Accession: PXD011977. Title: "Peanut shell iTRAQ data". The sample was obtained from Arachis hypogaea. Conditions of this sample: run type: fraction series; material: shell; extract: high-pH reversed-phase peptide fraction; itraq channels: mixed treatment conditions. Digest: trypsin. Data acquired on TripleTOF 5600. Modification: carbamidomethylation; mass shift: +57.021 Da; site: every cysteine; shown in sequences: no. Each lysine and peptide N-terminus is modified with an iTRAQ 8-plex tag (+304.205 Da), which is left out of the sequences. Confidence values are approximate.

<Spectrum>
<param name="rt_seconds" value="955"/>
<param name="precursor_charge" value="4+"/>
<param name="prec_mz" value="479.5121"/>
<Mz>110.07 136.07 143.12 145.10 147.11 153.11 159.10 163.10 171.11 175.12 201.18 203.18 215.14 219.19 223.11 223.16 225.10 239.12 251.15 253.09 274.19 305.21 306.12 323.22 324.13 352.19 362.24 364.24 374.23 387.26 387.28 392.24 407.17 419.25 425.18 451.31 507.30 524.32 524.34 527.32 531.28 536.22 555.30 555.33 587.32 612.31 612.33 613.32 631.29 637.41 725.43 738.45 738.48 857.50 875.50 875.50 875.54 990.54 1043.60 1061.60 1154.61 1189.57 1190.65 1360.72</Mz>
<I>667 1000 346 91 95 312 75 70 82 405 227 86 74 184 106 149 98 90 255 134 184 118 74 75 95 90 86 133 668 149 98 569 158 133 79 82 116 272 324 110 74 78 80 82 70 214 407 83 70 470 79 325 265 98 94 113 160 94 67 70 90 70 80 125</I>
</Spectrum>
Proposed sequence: SYGLEADHTIHLVR, probability 0.99
Mods: only the fixed ones | Chemical formula: C78[13C]7H135N24[15N]O25 | Monoisotopic mass: 1914.0266 Da | Share of listed intensity explained: 59% | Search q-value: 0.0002 | Neutral mass: 1914.019 Da | Residues whose order the peaks leave open: none
Fragment annotation: 136.07 is Imm-Y, 110.07 is Imm-H, 392.24 is b1, 637.41 is y5, 612.33 is b3, 175.12 is y1, 143.12 is int(GL-28), 738.45 is y6, 524.32 is y4, 251.15 is int(IH), 274.19 is y2, 387.26 is y3, 253.09 is int(DH), 364.24 is a1, 1360.72 is y12, 507.30 is y4-17, 875.50 is y7, 527.32 is a2, 857.50 is y7-18, 225.10 is int(DH-28), 324.13 is int(ADH), 990.54 is y8, 352.19 is int(HTI), 171.11 is int(GL), 1190.65 is y10, 555.30 is b2, 725.43 is b4, 531.28 is y9^2, 1061.60 is y9, 587.32 is y10-17^2